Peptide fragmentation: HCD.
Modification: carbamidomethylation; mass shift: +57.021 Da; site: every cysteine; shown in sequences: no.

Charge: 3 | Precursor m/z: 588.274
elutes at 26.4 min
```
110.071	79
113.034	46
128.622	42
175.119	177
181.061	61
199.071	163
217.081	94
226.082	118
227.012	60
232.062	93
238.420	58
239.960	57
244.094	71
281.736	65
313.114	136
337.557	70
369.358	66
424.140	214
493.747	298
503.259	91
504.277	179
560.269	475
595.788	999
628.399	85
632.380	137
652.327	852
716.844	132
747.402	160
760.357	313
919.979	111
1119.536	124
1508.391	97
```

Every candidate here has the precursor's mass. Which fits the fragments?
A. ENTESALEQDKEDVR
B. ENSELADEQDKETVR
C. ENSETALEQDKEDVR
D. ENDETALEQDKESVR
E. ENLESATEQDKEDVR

Candidate B.

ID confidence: very strong, 99%
Fragment ions: 175.119 -> y(1) | 504.277 -> y(4) | 632.380 -> y(5) | 747.402 -> y(6) | 1119.536 -> y(9) | 560.269 -> y(9)++ | 595.788 -> y(10)++ | 652.327 -> y(11)++ | 716.844 -> y(12)++ | 760.357 -> y(13)++ | 244.094 -> b(2) | 493.747 -> y(8)-H2O++ | 226.082 -> b(2)-H2O | 313.114 -> b(3)-H2O | 199.071 -> internal-SE-H2O | 217.081 -> internal-SE